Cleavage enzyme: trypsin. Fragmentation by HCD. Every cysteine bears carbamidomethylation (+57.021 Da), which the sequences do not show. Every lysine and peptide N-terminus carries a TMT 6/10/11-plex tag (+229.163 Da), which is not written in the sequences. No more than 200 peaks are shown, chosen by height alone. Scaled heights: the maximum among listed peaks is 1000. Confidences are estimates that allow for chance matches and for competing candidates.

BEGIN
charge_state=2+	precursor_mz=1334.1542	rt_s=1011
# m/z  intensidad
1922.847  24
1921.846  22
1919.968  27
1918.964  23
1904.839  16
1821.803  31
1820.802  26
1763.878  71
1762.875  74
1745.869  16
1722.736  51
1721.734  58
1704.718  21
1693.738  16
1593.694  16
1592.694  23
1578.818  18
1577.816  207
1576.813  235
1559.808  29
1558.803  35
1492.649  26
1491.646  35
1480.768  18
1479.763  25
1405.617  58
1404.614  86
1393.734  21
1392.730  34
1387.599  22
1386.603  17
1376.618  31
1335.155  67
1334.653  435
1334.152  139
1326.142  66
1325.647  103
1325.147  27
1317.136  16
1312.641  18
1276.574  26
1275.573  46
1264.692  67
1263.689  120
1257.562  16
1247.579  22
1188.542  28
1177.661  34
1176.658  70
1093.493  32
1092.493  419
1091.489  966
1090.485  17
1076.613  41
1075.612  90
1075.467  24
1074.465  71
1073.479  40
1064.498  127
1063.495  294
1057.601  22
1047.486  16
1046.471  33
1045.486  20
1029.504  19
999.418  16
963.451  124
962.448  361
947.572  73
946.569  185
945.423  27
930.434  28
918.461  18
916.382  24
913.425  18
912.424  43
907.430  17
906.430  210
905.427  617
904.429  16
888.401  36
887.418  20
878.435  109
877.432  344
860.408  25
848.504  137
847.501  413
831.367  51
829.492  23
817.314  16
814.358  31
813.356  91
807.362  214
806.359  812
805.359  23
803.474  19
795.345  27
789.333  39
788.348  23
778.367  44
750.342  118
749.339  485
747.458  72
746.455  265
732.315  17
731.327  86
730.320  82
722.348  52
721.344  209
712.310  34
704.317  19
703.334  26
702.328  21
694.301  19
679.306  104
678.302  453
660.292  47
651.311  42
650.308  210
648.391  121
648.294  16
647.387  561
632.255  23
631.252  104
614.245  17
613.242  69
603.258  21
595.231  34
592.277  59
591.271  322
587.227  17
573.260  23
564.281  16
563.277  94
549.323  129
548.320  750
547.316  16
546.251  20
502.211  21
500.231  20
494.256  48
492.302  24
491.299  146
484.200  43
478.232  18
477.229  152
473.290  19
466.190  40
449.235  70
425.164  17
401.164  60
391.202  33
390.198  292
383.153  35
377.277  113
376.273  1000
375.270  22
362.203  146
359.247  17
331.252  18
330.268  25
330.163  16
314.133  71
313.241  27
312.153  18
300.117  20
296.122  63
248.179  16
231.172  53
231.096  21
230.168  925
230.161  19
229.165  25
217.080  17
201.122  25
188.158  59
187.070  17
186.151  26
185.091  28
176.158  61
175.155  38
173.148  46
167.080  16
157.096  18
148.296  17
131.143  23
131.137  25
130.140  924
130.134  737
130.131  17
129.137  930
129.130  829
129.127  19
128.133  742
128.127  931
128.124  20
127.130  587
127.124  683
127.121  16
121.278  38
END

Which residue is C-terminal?
It is lysine (K).

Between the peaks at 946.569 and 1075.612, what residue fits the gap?
They sit 129.043 apart, and that matches glutamate (E) (residue mass 129.043).

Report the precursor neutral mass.
In daltons, 2666.294, from (m/z − 1.00728) × 2.

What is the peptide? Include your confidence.
- CSNSAGVGEPSESTEVTVVGDK [99%]

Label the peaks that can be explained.
reporter ion	127.121
reporter ion	127.124
reporter ion	127.130
reporter ion	128.124
reporter ion	128.127
reporter ion	128.133
reporter ion	129.127
reporter ion	129.130
reporter ion	129.137
reporter ion	130.131
reporter ion	130.134
reporter ion	130.140
reporter ion	131.137
reporter ion	131.143
int GV	157.096
int PS-H2O	167.080
int PS	185.091
int GE	187.070
int VT	201.122
int SE	217.080
cleaved tag	230.168
int TE	231.096
cleaved tag+i	231.172
int EPS-H2O	296.122
int TEV-H2O	312.153
int EPS	314.133
int TEV	330.163
y1-NH3	359.247
a1	362.203
y1	376.273
y1+i	377.277
b1	390.198
b1+i	391.202
int PSES	401.164
a2	449.235
y2-H2O	473.290
b2	477.229
b2+i	478.232
y2	491.299
y2+i	492.302
int PSEST	502.211
y3	548.320
y3+i	549.323
a3	563.277
a3+i	564.281
b3-H2O	573.260
b3	591.271
b3+i	592.277
int PSESTE	631.252
int PSESTE+i	632.255
y4	647.387
y4+i	648.391
a4	650.308
a4+i	651.311
b4-H2O	660.292
b4	678.302
b4+i	679.306
a5	721.344
a5+i	722.348
b5-H2O	731.327
b5-NH3	732.315
y5	746.455
y5+i	747.458
b5	749.339
b5+i	750.342
a6	778.367
b6-H2O	788.348
b6-NH3	789.333
b6	806.359
b6+i	807.362
y6-H2O	829.492
y6	847.501
y6+i	848.504
a7	877.432
a7+i	878.435
b7-H2O	887.418
b7-NH3	888.401
b7	905.427
b7+i	906.430
b7+2i	907.430
b8-NH3	945.423
y7	946.569
y7+i	947.572
b8	962.448
b8+i	963.451
y8-H2O	1057.601
a9	1063.495
a9+i	1064.498
b9-H2O	1073.479
b9-NH3	1074.465
b9-NH3+i	1075.467
y8	1075.612
y8+i	1076.613
b9	1091.489
b9+i	1092.493
b9+2i	1093.493
y9	1176.658
y9+i	1177.661
b10	1188.542
a11	1247.579
b11-H2O	1257.562
y10	1263.689
y10+i	1264.692
b11	1275.573
b11+i	1276.574
precursor-H2O²⁺	1325.147
precursor-NH3²⁺	1325.647
precursor-NH3²⁺+i	1326.142
precursor²⁺	1334.152
a12	1376.618
b12-H2O	1386.603
b12-NH3	1387.599
y11	1392.730
y11+i	1393.734
b12	1404.614
b12+i	1405.617
y12	1479.763
y12+i	1480.768
b13	1491.646
b13+i	1492.649
y13-H2O	1558.803
y13-H2O+i	1559.808
y13	1576.813
y13+i	1577.816
y13+2i	1578.818
b14	1592.694
b14+i	1593.694
a15	1693.738
b15-NH3	1704.718
b15	1721.734
b15+i	1722.736
y15	1762.875
y15+i	1763.878
b16	1820.802
b16+i	1821.803
b17-NH3	1904.839
y17	1918.964
y17+i	1919.968
b17	1921.846
b17+i	1922.847

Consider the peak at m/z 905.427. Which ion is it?
What appears at m/z 905.427 is b7, namely the first 7 residues (CSNSAGV), charge 1+.

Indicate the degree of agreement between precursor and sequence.
Calculation gives m/z 1334.1628, hence an error of -6.5 ppm.

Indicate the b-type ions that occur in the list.
b1, b2, b3, b4, b5, b6, b7, b8, b9, b10, b11, b12, b13, b14, b15, b16 and b17.